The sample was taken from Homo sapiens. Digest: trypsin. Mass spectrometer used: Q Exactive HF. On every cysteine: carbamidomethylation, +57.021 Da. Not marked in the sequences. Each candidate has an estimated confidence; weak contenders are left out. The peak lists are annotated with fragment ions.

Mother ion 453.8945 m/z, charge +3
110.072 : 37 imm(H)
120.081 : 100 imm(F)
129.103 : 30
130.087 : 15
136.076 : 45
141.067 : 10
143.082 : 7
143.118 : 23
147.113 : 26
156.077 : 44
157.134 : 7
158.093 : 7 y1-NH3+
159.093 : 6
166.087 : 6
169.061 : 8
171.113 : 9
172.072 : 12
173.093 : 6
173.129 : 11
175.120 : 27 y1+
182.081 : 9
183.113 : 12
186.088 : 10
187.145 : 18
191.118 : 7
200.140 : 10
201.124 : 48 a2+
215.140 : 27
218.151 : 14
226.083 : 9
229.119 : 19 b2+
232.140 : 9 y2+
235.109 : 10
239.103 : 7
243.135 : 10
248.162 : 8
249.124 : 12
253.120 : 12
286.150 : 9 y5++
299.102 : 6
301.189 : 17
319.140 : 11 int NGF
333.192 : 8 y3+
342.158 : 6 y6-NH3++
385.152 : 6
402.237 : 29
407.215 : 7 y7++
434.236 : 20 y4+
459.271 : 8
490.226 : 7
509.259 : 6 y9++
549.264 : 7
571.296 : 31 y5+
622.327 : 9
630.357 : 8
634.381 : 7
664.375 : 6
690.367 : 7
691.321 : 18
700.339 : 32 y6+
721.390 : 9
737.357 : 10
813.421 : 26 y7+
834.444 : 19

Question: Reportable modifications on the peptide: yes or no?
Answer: Modifications to report: none.

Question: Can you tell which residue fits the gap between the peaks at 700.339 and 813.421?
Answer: The separation is 113.082, consistent with leucine or isoleucine (L/I) at residue mass 113.084.

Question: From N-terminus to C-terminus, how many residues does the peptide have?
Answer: Peptide length = 12 residues.

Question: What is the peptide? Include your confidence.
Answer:
#1 VENGFLEHTTGR, very high

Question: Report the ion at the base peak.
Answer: m/z 120.081 = imm(F); the immonium ion of phenylalanine.